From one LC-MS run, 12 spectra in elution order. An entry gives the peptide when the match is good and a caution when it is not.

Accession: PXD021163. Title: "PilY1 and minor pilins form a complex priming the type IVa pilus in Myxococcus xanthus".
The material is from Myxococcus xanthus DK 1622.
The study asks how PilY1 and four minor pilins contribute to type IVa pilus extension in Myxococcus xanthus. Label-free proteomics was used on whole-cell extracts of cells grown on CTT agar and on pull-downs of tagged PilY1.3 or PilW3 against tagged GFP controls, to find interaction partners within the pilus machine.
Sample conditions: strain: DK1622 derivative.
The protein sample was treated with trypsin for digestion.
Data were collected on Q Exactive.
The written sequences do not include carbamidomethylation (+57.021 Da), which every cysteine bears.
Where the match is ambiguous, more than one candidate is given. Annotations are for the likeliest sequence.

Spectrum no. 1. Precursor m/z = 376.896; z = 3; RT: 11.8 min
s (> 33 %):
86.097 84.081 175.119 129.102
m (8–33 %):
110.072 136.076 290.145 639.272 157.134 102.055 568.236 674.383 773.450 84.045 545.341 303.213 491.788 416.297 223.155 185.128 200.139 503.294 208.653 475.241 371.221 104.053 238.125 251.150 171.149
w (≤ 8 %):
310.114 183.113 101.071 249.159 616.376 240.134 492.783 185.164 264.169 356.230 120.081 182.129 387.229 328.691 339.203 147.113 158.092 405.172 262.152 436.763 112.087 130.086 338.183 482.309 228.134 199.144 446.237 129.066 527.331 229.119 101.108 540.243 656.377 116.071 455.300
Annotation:
m/z 84.045: E-H2O immonium
m/z 84.081: K-NH3 immonium
m/z 86.097: L/I immonium
m/z 101.071: Q immonium
m/z 101.108: a(1)
m/z 102.055: E immonium
m/z 112.087: R-NH3 immonium
m/z 120.081: b(2)-H2O(2+)
m/z 158.092: y(1)-NH3
m/z 175.119: y(1)
m/z 200.139: y(3)-NH3(2+)
m/z 208.653: y(3)(2+)
m/z 240.134: b(2)-NH3
m/z 264.169: y(4)-H2O(2+)
m/z 303.213: y(2)
m/z 328.691: y(5)-H2O(2+)
m/z 339.203: b(3)-NH3
m/z 356.230: b(3)
m/z 371.221: precursor-NH3(3+)
m/z 387.229: y(6)(2+)
m/z 416.297: y(3)
m/z 436.763: y(7)(2+)
m/z 455.300: b(4)
m/z 491.788: y(8)-H2O(2+)
m/z 527.331: y(4)-H2O
m/z 545.341: y(4)
m/z 656.377: y(5)-H2O
m/z 674.383: y(5)
m/z 773.450: y(6)
Best match: KQVVEELKR, probability 99%
Theoretical neutral mass: 1127.6663 Da; Bond coverage: 7 of 8; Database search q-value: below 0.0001; Protein: Long-chain-fatty-acid CoA ligase (MXAN_1528, Q1DC43); Order not fixed by the main ion series: K1-Q2

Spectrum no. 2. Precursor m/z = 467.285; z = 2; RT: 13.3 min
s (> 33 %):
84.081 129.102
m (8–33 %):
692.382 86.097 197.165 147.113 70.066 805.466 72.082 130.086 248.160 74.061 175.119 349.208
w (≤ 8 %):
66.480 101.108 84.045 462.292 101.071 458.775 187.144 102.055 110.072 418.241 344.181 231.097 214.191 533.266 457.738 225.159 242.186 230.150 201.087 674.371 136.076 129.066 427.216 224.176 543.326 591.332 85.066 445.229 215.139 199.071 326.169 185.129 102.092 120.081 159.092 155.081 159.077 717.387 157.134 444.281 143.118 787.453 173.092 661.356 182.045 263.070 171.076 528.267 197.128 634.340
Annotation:
m/z 74.061: T immonium
m/z 84.045: E-H2O immonium
m/z 84.081: K-NH3 immonium
m/z 86.097: L/I immonium
m/z 101.108: a(1)
m/z 102.055: E immonium
m/z 129.102: y(1)-H2O
m/z 130.086: y(1)-NH3
m/z 147.113: y(1)
m/z 214.191: a(2)
m/z 224.176: b(2)-H2O
m/z 225.159: b(2)-NH3
m/z 230.150: y(2)-H2O
m/z 242.186: b(2)
m/z 248.160: y(2)
m/z 326.169: internal ITE-H2O
m/z 344.181: internal ITE
m/z 349.208: y(3)
m/z 444.281: y(4)-H2O
m/z 445.229: internal TELT
m/z 458.775: precursor-NH3(2+)
m/z 462.292: y(4)
m/z 591.332: y(5)
m/z 674.371: y(6)-H2O
m/z 692.382: y(6)
m/z 787.453: b(7)
m/z 805.466: y(7)
Best match: KITELTTK, probability 99%
Theoretical neutral mass: 932.5542 Da; Bond coverage: 7 of 7; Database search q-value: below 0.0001; Protein: Inner membrane protein YqiK (MXAN_3571, Q1D6G2); Order not fixed by the main ion series: none

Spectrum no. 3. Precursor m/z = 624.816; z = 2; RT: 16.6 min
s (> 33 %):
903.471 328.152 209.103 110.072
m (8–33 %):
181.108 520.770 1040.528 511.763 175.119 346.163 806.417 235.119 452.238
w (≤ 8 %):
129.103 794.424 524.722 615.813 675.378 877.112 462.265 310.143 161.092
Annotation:
m/z 110.072: H immonium
m/z 175.119: y(1)
m/z 181.108: a(2)
m/z 209.103: b(2)
m/z 235.119: internal HP
m/z 328.152: b(3)-H2O
m/z 346.163: b(3)
m/z 452.238: y(8)(2+)
m/z 462.265: y(4)
m/z 511.763: y(9)-H2O(2+)
m/z 520.770: y(9)(2+)
m/z 615.813: precursor-H2O(2+)
m/z 675.378: y(6)
m/z 806.417: y(7)
m/z 903.471: y(8)
m/z 1040.528: y(9)
Best match: HAHPMNVSSLR, probability 99%
Theoretical neutral mass: 1247.6193 Da; Bond coverage: 6 of 10; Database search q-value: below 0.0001; Protein: Uncharacterized protein (MXAN_4413, Q1D439); Order not fixed by the main ion series: H1-A2, N6-V7, S8-L10

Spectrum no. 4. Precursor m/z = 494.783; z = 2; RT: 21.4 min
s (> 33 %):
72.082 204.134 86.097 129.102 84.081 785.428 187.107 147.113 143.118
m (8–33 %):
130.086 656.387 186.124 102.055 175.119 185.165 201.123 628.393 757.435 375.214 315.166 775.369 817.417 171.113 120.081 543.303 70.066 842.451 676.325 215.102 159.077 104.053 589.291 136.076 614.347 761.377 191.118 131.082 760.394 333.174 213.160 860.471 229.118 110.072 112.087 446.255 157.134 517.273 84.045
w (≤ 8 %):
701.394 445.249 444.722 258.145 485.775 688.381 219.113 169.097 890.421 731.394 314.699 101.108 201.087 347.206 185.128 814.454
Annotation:
m/z 70.066: P immonium
m/z 84.045: E-H2O immonium
m/z 84.081: K-NH3 immonium
m/z 86.097: L/I immonium
m/z 101.108: K immonium
m/z 102.055: E immonium
m/z 112.087: R-NH3 immonium
m/z 120.081: F immonium
m/z 129.102: y(1)-H2O
m/z 130.086: y(1)-NH3
m/z 147.113: y(1)
m/z 157.134: internal AI-CO
m/z 169.097: internal PA
m/z 185.128: internal AI
m/z 186.124: y(2)-H2O
m/z 187.107: y(2)-NH3
m/z 191.118: a(2)
m/z 204.134: y(2)
m/z 219.113: b(2)
m/z 315.166: y(3)-H2O
m/z 333.174: y(3)
m/z 375.214: b(3)
m/z 485.775: precursor-H2O(2+)
m/z 543.303: b(5)
m/z 614.347: y(6)
m/z 628.393: a(6)
m/z 656.387: b(6)
m/z 757.435: a(7)
m/z 785.428: b(7)
m/z 814.454: a(8)
m/z 842.451: b(8)
Best match: AFRPAIEGK, probability 99%
Theoretical neutral mass: 987.5502 Da; Bond coverage: 6 of 8; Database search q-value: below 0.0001; Protein: ATP-dependent helicase, DEAD/DEAH-box family (dedA, Q1D015); Order not fixed by the main ion series: A1-F2, P4-A5

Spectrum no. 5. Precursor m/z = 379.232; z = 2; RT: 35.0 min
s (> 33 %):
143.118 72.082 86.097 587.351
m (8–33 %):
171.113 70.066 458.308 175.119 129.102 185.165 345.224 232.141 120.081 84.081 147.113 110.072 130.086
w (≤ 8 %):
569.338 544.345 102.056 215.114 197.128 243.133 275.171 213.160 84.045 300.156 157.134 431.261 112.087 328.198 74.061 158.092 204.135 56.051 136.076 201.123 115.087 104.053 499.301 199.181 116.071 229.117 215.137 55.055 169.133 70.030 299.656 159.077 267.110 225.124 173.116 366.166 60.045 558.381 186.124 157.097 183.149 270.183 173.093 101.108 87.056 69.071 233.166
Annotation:
m/z 72.082: V immonium
m/z 84.045: E-H2O immonium
m/z 86.097: L/I immonium
m/z 102.056: E immonium
m/z 112.087: R-NH3 immonium
m/z 143.118: a(2)
m/z 158.092: y(1)-NH3
m/z 171.113: b(2)
m/z 175.119: y(1)
m/z 201.123: internal VE-CO
m/z 215.114: y(2)-NH3
m/z 225.124: internal EL-H2O
m/z 229.117: internal VE
m/z 232.141: y(2)
m/z 243.133: internal EL
m/z 300.156: b(3)
m/z 328.198: y(3)-NH3
m/z 345.224: y(3)
m/z 458.308: y(4)
m/z 569.338: y(5)-H2O
m/z 587.351: y(5)
Best match: AVELLGR, probability 70%

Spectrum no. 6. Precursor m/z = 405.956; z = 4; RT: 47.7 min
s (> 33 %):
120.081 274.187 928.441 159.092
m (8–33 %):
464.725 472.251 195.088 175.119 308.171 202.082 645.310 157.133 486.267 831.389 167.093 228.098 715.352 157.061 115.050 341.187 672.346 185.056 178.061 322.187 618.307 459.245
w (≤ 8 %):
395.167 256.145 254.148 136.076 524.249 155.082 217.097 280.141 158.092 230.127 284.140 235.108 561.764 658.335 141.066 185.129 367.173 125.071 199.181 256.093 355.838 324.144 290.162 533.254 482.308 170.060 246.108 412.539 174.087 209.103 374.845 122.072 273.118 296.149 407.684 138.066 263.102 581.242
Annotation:
m/z 120.081: F immonium
m/z 157.133: internal AL-CO
m/z 158.092: y(1)-NH3
m/z 159.092: W immonium
m/z 167.093: internal GH-CO
m/z 174.087: a(2)
m/z 175.119: y(1)
m/z 185.056: b(2)-NH3
m/z 185.129: internal AL
m/z 195.088: internal GH
m/z 202.082: b(2)
m/z 230.127: y(3)(2+)
m/z 256.093: b(3)-NH3
m/z 256.145: internal PW-CO
m/z 273.118: b(3)
m/z 284.140: internal PW
m/z 308.171: internal LGH
m/z 322.187: y(2)
m/z 355.838: y(8)(3+)
m/z 374.845: y(9)(3+)
m/z 407.684: y(6)-NH3(2+)
m/z 412.539: y(10)(3+)
m/z 459.245: y(3)
m/z 464.725: y(7)(2+)
m/z 524.249: y(8)-H2O(2+)
m/z 533.254: y(8)(2+)
m/z 561.764: y(9)(2+)
m/z 618.307: y(10)(2+)
m/z 645.310: y(5)
m/z 831.389: y(6)
m/z 928.441: y(7)
Best match: SNALLGHPWGEHFR, probability 99%
Theoretical neutral mass: 1619.7957 Da; Bond coverage: 11 of 13; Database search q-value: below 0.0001; Protein: Saccharopine dehydrogenase NADP binding domain-containing protein (MXAN_4435, Q1D417); Order not fixed by the main ion series: S1-N2, G10-E11

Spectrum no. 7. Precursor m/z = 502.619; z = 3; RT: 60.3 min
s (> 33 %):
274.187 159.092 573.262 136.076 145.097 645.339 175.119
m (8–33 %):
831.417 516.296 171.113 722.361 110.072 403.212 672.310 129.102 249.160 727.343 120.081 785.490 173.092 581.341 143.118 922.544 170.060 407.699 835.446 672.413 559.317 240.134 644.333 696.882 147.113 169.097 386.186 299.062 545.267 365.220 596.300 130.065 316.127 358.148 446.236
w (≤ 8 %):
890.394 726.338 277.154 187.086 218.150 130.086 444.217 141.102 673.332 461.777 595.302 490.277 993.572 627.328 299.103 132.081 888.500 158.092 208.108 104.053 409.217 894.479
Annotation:
m/z 110.072: H immonium
m/z 143.118: a(2)
m/z 158.092: y(1)-NH3
m/z 171.113: b(2)
m/z 175.119: y(1)
m/z 240.134: b(3)-H2O
m/z 274.187: y(2)
m/z 446.236: y(4)
m/z 461.777: y(8)(2+)
m/z 490.277: internal PAAHL
m/z 559.317: y(5)
m/z 581.341: y(11)(2+)
m/z 672.413: y(6)
m/z 696.882: y(14)(2+)
m/z 785.490: y(7)
m/z 922.544: y(8)
m/z 993.572: y(9)
Best match: LGSSPAAHLLLGDVR, probability 99%
Theoretical neutral mass: 1504.8362 Da; Bond coverage: 11 of 14; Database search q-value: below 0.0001; Protein: Tetratricopeptide repeat protein (MXAN_4561, Q1D3P4); Order not fixed by the main ion series: P5-A6, G12-D13

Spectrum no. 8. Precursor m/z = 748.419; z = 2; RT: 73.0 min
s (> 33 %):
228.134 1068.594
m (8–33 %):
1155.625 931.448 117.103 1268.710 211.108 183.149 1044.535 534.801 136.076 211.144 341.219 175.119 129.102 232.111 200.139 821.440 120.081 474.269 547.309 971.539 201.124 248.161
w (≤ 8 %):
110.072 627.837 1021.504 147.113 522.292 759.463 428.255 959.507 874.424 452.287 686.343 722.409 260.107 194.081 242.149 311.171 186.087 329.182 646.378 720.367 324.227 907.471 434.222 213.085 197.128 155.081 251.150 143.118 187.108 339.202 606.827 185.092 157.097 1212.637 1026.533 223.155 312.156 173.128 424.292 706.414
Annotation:
m/z 129.102: y(1)-H2O
m/z 147.113: y(1)
m/z 157.097: internal SP-CO
m/z 173.128: internal IS-CO
m/z 185.092: internal SP
m/z 200.139: a(2)
m/z 201.124: internal IS
m/z 211.108: b(2)-NH3
m/z 213.085: internal PD
m/z 228.134: b(2)
m/z 242.149: internal QI
m/z 248.161: y(2)
m/z 311.171: internal QIS-H2O
m/z 329.182: internal QIS
m/z 341.219: b(3)
m/z 428.255: b(4)
m/z 434.222: y(4)
m/z 522.292: internal PPDLV
m/z 534.801: y(10)(2+)
m/z 547.309: y(5)
m/z 646.378: y(6)
m/z 759.463: y(7)
m/z 971.539: y(9)
m/z 1068.594: y(10)
m/z 1155.625: y(11)
m/z 1268.710: y(12)
Best match: VQISPPDLVLADTK, probability 99%
Theoretical neutral mass: 1494.8294 Da; Bond coverage: 10 of 13; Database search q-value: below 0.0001; Protein: Response regulator (MXAN_2050, Q1DAP4); Order not fixed by the main ion series: V1-Q2, P6-D7, A11-D12

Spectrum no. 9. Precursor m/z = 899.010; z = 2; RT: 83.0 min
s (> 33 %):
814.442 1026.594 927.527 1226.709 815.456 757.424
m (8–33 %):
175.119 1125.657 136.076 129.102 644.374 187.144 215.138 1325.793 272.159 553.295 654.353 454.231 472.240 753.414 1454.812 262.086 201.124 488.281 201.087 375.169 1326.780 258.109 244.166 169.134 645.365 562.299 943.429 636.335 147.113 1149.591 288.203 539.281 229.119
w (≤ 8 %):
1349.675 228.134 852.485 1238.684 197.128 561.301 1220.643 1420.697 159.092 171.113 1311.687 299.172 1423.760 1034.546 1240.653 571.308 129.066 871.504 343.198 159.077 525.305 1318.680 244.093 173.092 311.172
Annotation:
m/z 129.066: internal GA
m/z 159.077: internal GT
m/z 171.113: internal LG
m/z 173.092: internal AE-CO
m/z 175.119: y(1)
m/z 187.144: a(2)
m/z 197.128: b(2)-H2O
m/z 201.087: internal AE
m/z 201.124: internal VT
m/z 215.138: b(2)
m/z 229.119: internal EV
m/z 244.166: a(3)
m/z 258.109: internal GAE
m/z 272.159: b(3)
m/z 311.172: internal GPVG
m/z 343.198: b(4)
m/z 454.231: b(5)-H2O
m/z 472.240: b(5)
m/z 553.295: b(6)-H2O
m/z 561.301: y(5)
m/z 571.308: b(6)
m/z 654.353: b(7)-H2O
m/z 753.414: b(8)-H2O
m/z 757.424: y(7)
m/z 814.442: y(8)
m/z 852.485: b(9)-H2O
m/z 927.527: y(9)
m/z 1026.594: y(10)
m/z 1125.657: y(11)
m/z 1226.709: y(12)
m/z 1325.793: y(13)
m/z 1454.812: y(14)
Best match: TLGAEVTVVLGPVGTVER, probability 99%
Theoretical neutral mass: 1796.0044 Da; Bond coverage: 12 of 17; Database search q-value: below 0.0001; Protein: Coenzyme A biosynthesis bifunctional protein CoaBC (coaBC, Q1D455); Order not fixed by the main ion series: T1-L2, P12-V13, G14-E17

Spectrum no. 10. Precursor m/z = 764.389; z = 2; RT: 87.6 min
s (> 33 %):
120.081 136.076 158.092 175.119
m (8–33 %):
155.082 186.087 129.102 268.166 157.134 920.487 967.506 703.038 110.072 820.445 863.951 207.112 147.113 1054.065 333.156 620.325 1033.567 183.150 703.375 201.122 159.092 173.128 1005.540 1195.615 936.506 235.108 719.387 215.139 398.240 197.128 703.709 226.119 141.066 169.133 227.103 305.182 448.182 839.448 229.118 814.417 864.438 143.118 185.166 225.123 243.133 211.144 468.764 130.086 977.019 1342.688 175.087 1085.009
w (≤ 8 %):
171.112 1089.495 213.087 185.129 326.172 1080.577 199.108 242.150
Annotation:
m/z 120.081: F immonium
m/z 129.102: y(1)-H2O
m/z 130.086: y(1)-NH3
m/z 147.113: y(1)
m/z 158.092: a(2)
m/z 186.087: b(2)
m/z 305.182: y(3)
m/z 333.156: b(3)
m/z 448.182: b(4)
m/z 620.325: y(6)
m/z 719.387: y(7)
m/z 820.445: y(8)
m/z 967.506: y(9)
m/z 1195.615: y(11)
m/z 1342.688: y(12)
Best match: NAFDLFTVSVETGK, probability 99%
Theoretical neutral mass: 1526.7617 Da; Bond coverage: 9 of 13; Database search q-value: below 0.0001; Protein: Tol-Pal system protein TolB (tolB, Q1D0D0); Order not fixed by the main ion series: N1-A2, S9-E11, T12-G13

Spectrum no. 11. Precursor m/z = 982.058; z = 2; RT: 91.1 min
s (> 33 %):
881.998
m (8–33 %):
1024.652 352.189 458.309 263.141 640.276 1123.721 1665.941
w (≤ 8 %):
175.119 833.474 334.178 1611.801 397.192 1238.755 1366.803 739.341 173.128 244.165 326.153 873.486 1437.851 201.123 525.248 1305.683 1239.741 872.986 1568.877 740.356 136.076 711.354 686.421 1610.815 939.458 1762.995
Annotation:
m/z 173.128: a(2)
m/z 175.119: y(1)
m/z 201.123: b(2)
m/z 326.153: internal PPM
m/z 397.192: internal PPMA
m/z 458.309: y(4)
m/z 525.248: internal PPMAQ
m/z 640.276: internal PPMAQD
m/z 686.421: y(6)
m/z 833.474: y(15)(2+)
m/z 872.986: y(16)-H2O(2+)
m/z 873.486: y(16)-NH3(2+)
m/z 881.998: y(16)(2+)
m/z 939.458: b(9)
m/z 1024.652: y(9)
m/z 1123.721: y(10)
m/z 1238.755: y(11)
m/z 1366.803: y(12)
m/z 1437.851: y(13)
m/z 1568.877: y(14)
m/z 1665.941: y(15)
m/z 1762.995: y(16)
Best match: SLPPMAQDVPLKLDAVLR, probability 99%
Theoretical neutral mass: 1962.0972 Da; Bond coverage: 11 of 17; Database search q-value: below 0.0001; Protein: Serine/threonine protein kinase (MXAN_4434, Q1D418); Order not fixed by the main ion series: S1-L2, P10-K12, L13-D14, A15-L17

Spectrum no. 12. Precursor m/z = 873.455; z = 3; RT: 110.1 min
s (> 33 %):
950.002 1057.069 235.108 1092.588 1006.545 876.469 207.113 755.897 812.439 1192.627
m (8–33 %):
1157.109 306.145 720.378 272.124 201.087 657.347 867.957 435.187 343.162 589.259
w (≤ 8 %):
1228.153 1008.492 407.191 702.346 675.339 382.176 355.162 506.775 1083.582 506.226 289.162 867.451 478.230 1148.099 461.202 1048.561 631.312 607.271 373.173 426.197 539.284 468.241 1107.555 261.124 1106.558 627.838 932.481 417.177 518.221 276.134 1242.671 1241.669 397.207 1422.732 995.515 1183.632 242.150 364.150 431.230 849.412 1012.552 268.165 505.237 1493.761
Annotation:
m/z 201.087: internal AE
m/z 207.113: a(2)
m/z 235.108: b(2)
m/z 242.150: internal QL
m/z 272.124: internal AAE
m/z 276.134: internal FQ
m/z 306.145: b(3)
m/z 343.162: internal AAEA
m/z 373.173: internal AEAT
m/z 407.191: a(4)
m/z 417.177: b(4)-H2O
m/z 435.187: b(4)
m/z 478.230: a(5)
m/z 506.226: b(5)
m/z 506.775: y(8)(2+)
m/z 589.259: b(6)-H2O
m/z 607.271: b(6)
m/z 627.838: y(10)(2+)
m/z 657.347: y(5)
m/z 702.346: b(7)-H2O
m/z 720.378: y(12)(2+)
m/z 755.897: y(13)(2+)
m/z 812.439: y(14)(2+)
m/z 849.412: b(8)-H2O
m/z 867.451: precursor-H2O(3+)
m/z 867.957: y(15)-NH3(2+)
m/z 876.469: y(15)(2+)
m/z 950.002: y(16)(2+)
m/z 995.515: y(8)-NH3
m/z 1006.545: y(17)(2+)
m/z 1012.552: y(8)
m/z 1048.561: y(18)-NH3(2+)
m/z 1057.069: y(18)(2+)
m/z 1083.582: y(19)-H2O(2+)
m/z 1092.588: y(19)(2+)
m/z 1148.099: y(20)-H2O(2+)
m/z 1157.109: y(20)(2+)
m/z 1183.632: y(21)-H2O(2+)
m/z 1192.627: y(21)(2+)
m/z 1228.153: y(22)(2+)
m/z 1422.732: y(12)-NH3
m/z 1493.761: y(13)-NH3
Best match: YAAEATLFQLAGQLEQARPWAQR, probability 99%
Theoretical neutral mass: 2617.3401 Da; Bond coverage: 14 of 22; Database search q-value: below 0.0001; Protein: Amidase family protein (MXAN_2852, Q1D8G0); Order not fixed by the main ion series: G12-Q13, L14-E15, Q16-R18, P19-R23